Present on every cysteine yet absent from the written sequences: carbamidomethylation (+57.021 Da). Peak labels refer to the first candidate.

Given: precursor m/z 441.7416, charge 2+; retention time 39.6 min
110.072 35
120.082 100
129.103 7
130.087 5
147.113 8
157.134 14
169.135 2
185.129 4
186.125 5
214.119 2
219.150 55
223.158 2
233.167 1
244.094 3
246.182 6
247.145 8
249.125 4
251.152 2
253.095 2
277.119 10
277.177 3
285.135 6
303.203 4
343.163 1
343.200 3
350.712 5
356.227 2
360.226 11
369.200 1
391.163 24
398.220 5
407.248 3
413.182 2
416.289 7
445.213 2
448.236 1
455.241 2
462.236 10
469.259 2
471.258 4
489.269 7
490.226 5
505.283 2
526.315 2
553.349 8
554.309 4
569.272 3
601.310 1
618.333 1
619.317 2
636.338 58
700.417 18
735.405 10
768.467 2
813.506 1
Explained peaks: 147.113: y1, 246.182: y2, 360.226: y3, 489.269: y4, 636.338: y5, 735.405: y6, 247.145: b2, 129.103: y1-H2O, 130.087: y1-NH3, 343.200: y3-NH3, 471.258: y4-H2O, 618.333: y5-H2O, 619.317: y5-NH3, 219.150: a2, 186.125: internal NV-CO, 214.119: internal NV, 244.094: internal EN, 249.125: internal FE-CO, 277.119: internal FE, 343.163: internal ENV, 391.163: internal FEN, 120.082: imm(F)
Proposed peptides: {"FVFENVK": "firm"}
Modifications: none; Molecular formula: C43H63N9O11; Calculated monoisotopic mass: 881.4647 Da; Precursor error: +4.5 ppm; Cleavages seen: 6 of 6; Order not shown by the fragments: none

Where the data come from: The sample was prepared from Homo sapiens. For these spectra the fragmentation method was HCD.